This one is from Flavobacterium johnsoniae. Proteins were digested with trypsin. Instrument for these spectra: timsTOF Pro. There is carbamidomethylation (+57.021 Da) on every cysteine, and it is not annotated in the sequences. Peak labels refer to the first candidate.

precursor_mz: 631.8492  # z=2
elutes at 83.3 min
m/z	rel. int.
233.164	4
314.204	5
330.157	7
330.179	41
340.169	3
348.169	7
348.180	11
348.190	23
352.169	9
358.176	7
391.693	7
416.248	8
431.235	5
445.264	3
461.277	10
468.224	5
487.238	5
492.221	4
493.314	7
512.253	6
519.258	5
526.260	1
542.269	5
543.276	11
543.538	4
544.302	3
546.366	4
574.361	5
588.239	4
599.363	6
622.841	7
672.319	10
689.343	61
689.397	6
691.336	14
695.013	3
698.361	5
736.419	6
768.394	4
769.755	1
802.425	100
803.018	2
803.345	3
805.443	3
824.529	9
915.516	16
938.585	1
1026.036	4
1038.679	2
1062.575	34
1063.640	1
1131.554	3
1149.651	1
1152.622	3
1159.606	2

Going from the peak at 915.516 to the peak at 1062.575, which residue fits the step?
They sit 147.059 apart, and that matches phenylalanine (F) (residue mass 147.068).

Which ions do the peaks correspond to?
542.269 = y4, 689.343 = y5, 802.425 = y6, 915.516 = y7, 1062.575 = y8, 348.190 = b3, 461.277 = b4, 574.361 = b5, 468.224 = y3-NH3, 672.319 = y5-NH3, 330.179 = b3-H2O, 546.366 = a5, 622.841 = parent-H2O^2, 352.169 = internal-FGF

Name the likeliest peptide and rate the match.
1) LSFLLFGFYR (prob. 0.99)

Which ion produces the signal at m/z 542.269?
m/z 542.269, ion y4, the last 4 residues (GFYR), charge 1+.